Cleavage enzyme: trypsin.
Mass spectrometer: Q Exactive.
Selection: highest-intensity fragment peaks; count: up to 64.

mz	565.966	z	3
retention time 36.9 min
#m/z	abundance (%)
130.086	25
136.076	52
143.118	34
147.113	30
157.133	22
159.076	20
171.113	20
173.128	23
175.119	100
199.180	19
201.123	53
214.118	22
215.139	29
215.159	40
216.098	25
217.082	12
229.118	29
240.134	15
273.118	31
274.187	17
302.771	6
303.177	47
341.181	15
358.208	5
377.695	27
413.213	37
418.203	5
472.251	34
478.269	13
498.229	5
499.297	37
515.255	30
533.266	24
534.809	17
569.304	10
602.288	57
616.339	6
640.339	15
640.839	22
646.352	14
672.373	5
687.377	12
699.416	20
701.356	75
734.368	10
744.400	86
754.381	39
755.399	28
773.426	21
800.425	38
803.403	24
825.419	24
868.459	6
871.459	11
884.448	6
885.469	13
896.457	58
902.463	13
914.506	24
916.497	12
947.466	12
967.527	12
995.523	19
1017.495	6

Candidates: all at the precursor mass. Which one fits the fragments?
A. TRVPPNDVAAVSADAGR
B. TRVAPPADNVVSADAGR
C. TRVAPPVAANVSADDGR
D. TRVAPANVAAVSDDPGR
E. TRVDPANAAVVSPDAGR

Select E (TRVDPANAAVVSPDAGR). b and y ions matched in the spectrum: 4 for A, 3 for B, 1 for C, 1 for D and 17 for E.

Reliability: 0.99
Assigned peaks: y1 = 175.12, y3 = 303.18, b7++ = 377.70, b8++ = 413.21, y4 = 418.20, b4 = 472.25, y5-NH3 = 498.23, y5 = 515.26, b5 = 569.30, y6 = 602.29, b6 = 640.34, y7 = 701.36, b7 = 754.38, y8 = 800.43, b8 = 825.42, a9 = 868.46, y9 = 871.46, b9 = 896.46, a10 = 967.53, b10 = 995.52